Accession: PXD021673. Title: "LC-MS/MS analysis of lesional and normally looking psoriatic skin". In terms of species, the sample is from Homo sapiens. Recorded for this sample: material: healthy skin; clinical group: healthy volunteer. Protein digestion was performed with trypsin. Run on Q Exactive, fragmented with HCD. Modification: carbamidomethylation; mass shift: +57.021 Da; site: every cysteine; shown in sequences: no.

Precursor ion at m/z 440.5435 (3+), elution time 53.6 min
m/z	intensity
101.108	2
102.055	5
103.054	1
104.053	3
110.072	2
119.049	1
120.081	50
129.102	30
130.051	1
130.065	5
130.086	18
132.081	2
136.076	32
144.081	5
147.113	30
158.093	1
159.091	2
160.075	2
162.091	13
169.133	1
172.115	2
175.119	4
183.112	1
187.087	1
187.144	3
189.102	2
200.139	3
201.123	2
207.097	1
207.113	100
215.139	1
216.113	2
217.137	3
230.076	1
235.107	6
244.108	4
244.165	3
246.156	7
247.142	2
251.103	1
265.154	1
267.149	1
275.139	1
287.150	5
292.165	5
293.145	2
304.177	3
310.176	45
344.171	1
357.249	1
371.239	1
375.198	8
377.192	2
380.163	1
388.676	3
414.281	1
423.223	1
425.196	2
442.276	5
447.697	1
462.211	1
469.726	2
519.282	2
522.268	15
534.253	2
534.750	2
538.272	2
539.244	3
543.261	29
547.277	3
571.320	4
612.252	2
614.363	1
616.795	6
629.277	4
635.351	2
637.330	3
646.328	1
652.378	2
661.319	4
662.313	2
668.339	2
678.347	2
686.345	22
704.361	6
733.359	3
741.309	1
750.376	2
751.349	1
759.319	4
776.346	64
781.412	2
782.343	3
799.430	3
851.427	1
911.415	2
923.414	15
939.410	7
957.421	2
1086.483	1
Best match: SFFRGWNDYK
Match confidence: 0.99
PTMs: none; Monoisotopic mass: 1318.6095 Da; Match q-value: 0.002; From protein: Microfibril-associated glycoprotein 4 (MFAP4, P55083); Peptide ends: one end was not made by the enzyme
Peak annotations:
101.108,immonium K
120.081,immonium F
129.102,y(1)-H2O
130.086,y(1)-NH3
136.076,immonium Y
147.113,y(1)
159.091,immonium W
207.113,a(2)
216.113,internal GW-CO
230.076,internal ND
235.107,b(2)
244.108,internal GW
292.165,y(2)-H2O
304.177,internal FR
310.176,y(2)
469.726,y(7)^2
534.253,y(8)-H2O^2
534.750,y(8)-NH3^2
538.272,b(4)
539.244,y(4)
543.261,y(8)^2
547.277,internal FRGW
616.795,y(9)^2
782.343,y(6)